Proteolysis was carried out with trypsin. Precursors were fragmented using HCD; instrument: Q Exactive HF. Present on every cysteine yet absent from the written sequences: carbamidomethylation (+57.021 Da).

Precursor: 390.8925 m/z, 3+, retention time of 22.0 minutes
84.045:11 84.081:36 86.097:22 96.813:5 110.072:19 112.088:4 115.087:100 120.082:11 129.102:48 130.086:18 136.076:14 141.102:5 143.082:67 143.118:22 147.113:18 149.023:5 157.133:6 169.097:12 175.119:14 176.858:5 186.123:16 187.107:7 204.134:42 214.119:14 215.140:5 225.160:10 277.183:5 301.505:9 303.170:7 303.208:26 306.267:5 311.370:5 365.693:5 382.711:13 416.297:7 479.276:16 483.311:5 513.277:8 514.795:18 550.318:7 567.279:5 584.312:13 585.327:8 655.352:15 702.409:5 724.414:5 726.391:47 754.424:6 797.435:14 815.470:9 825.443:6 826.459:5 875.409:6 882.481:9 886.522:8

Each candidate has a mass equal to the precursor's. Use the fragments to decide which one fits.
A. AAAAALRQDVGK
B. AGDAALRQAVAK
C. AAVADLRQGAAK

A; AAAAALRQDVGK.

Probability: 99%
Peaks accounted for:
imm. Q-NH3 84.045
imm. K-NH3 84.081
imm. L/I 86.097
imm. R-NH3 112.088
a(2) 115.087
y(1)-H2O 129.102
y(1)-NH3 130.086
b(2) 143.082
y(1) 147.113
a(3) 186.123
y(2)-NH3 187.107
y(2) 204.134
b(3) 214.119
y(3) 303.208
y(9)²⁺ 479.276
LRQD internal 513.277
y(10)²⁺ 514.795
y(11)²⁺ 550.318
y(7) 815.470
y(8) 886.522